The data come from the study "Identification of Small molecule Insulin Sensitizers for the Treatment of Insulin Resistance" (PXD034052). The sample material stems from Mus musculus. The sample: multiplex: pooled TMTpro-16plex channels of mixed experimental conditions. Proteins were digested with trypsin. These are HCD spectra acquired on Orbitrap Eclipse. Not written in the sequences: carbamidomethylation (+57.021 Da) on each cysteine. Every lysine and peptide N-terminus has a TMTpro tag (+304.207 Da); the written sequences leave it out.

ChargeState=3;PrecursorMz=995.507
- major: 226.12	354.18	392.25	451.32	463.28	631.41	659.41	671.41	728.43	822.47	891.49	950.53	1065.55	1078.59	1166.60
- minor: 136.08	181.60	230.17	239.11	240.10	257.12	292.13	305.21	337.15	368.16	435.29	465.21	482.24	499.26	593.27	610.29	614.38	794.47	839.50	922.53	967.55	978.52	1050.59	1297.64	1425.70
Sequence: SAPVYQQPQQQQMTSSYGGYK (99%)
Matched intensity: 87%
Cleavages seen: 16 of 20
Source protein: LIM and SH3 domain protein 1 (Lasp1, Q61792)
Location: 169-189
Taxon: Mus musculus
Precursor neutral mass: 2983.499 Da
Order taken from the database: P3-V4, P8-Q11
Peaks accounted for:
451.32 → y1
614.38 → y2
671.41 → y3
728.43 → y4
891.49 → y5
978.52 → y6
1065.55 → y7
1166.60 → y8
1297.64 → y9
1425.70 → y10
392.25 → b1
463.28 → b2
659.41 → b4
822.47 → b5
950.53 → b6
1078.59 → b7
435.29 → a2
631.41 → a4
794.47 → a5
922.53 → a6
1050.59 → a7
226.12 → internal QP
257.12 → internal QQ
292.13 → internal YQ
354.18 → internal QQP
482.24 → internal QQPQ
610.29 → internal PQQQQ
136.08 → imm. Y
305.21 → whole tag